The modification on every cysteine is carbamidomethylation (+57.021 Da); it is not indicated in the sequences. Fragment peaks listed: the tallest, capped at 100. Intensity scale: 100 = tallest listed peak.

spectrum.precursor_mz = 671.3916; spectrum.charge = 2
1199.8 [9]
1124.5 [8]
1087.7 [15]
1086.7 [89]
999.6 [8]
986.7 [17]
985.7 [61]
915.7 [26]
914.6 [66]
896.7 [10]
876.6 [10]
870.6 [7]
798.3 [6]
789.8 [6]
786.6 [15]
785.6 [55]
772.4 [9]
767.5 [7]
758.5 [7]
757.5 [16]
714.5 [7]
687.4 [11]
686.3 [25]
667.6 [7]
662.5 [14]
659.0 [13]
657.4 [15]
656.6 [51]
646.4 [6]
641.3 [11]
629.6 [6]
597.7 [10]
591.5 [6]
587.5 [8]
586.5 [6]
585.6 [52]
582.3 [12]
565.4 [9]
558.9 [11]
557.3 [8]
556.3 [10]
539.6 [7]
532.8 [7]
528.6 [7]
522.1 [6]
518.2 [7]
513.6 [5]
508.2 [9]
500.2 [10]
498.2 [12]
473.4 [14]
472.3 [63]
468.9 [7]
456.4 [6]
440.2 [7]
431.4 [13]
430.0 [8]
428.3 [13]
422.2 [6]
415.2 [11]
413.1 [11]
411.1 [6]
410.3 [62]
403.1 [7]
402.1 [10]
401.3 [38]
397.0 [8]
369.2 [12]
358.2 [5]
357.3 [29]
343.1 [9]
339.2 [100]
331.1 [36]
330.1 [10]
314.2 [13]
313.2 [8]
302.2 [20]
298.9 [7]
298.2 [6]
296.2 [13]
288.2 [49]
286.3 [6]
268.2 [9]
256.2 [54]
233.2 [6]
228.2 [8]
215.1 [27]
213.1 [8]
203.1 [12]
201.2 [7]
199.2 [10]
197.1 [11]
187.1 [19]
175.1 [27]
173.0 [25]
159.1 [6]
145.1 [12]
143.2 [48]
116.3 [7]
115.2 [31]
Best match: (carb)-VITAEEAIALIR (90%)
Mods: carbamylation on the N-terminus | Theoretical neutral mass: 1340.7664 Da | Bond coverage: 11 of 11 | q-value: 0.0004 | Observed mass: 1340.769 Da | Order not fixed by the main ion series: none
Explained peaks: 115.2 [a1] | 143.2 [b1] | 175.1 [y1] | 228.2 [a2] | 256.2 [b2] | 288.2 [y2] | 357.3 [b3] | 358.2 [b3 iso1] | 401.3 [y3] | 402.1 [y3 iso1] | 410.3 [b4-H2O] | 411.1 [b4-H2O iso1] | 428.3 [b4] | 472.3 [y4] | 473.4 [y4 iso1] | 585.6 [y5] | 586.5 [y5 iso1] | 591.5 [y11-H2O(2+)] | 656.6 [y6] | 662.5 [prec-H2O(2+)] | 686.3 [b6] | 687.4 [b6 iso1] | 757.5 [b7] | 758.5 [b7 iso1] | 767.5 [y7-H2O] | 785.6 [y7] | 786.6 [y7 iso1] | 870.6 [b8] | 914.6 [y8] | 915.7 [y8 iso1] | 985.7 [y9] | 986.7 [y9 iso1] | 1086.7 [y10] | 1087.7 [y10 iso1] | 1199.8 [y11]

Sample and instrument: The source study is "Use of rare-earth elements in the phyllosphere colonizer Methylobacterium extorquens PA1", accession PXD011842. The sample under study is from Methylorubrum extorquens PA1. Sample details: strain: PA1; material: bacterial cells. Digest: trypsin. Data were collected with HCD fragmentation on Orbitrap Fusion. Fragment m/z values are accurate only to about 0.5.